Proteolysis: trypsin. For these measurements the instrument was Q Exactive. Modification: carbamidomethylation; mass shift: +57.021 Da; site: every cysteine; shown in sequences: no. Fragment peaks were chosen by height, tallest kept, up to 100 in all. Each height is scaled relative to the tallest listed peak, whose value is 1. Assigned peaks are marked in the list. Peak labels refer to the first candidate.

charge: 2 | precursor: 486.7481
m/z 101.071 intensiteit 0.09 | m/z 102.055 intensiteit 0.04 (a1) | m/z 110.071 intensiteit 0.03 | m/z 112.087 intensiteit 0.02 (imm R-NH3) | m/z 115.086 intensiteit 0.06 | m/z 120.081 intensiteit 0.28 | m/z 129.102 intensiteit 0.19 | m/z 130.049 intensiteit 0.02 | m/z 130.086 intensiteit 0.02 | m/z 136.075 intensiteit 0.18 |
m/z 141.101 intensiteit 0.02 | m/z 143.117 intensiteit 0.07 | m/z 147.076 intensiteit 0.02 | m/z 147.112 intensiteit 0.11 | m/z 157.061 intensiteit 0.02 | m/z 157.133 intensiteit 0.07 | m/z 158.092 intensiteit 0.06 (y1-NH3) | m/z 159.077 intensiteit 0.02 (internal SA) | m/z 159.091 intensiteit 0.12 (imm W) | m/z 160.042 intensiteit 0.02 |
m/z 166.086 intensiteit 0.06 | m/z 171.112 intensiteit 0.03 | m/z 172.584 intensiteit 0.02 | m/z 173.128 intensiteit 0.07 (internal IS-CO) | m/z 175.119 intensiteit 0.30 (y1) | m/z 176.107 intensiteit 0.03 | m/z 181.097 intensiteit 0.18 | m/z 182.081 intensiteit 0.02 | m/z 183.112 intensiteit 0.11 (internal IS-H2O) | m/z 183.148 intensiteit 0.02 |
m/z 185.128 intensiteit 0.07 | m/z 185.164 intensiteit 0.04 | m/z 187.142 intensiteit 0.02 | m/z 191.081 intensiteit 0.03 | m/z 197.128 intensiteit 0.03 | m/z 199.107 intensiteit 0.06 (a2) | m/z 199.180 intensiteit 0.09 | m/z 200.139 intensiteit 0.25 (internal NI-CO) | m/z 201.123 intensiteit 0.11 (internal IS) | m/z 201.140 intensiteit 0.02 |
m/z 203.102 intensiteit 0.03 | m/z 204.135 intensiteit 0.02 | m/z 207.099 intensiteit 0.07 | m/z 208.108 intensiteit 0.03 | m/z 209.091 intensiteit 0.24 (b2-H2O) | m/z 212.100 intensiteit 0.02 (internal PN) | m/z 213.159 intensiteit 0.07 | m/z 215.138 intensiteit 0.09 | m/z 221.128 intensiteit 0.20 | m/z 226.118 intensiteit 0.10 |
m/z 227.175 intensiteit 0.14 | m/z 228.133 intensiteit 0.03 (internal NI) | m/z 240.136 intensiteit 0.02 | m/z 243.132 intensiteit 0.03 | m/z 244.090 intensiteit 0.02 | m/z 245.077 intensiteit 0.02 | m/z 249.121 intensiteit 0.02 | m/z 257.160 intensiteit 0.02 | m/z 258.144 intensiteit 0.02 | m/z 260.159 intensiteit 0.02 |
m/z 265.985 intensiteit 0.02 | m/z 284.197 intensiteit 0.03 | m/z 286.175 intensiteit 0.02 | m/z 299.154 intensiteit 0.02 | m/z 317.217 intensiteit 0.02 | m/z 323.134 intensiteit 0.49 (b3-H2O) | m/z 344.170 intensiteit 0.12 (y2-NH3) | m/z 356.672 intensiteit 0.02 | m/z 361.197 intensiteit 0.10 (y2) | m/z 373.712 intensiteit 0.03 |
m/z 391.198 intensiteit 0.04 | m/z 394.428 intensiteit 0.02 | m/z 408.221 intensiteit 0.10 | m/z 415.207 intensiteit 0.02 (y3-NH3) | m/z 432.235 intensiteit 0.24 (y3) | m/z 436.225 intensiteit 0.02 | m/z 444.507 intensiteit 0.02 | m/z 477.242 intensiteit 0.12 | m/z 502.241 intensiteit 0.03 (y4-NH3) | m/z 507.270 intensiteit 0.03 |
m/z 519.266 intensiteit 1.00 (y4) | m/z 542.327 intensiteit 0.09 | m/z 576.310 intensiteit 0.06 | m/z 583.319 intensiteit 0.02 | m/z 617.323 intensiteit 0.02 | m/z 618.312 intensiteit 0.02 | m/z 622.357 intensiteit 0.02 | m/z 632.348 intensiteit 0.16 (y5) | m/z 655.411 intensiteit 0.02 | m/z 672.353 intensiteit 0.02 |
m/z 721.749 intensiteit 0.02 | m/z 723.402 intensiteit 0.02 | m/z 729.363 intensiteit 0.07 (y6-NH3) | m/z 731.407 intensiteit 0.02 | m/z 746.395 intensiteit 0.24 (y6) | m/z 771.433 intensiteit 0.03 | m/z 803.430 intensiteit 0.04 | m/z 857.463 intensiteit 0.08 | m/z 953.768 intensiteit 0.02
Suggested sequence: EPNISAWR [0.99]
Chemical formula: C43H65N13O13
Precursor mass error: -0.9 ppm
Share of listed intensity explained: 51%
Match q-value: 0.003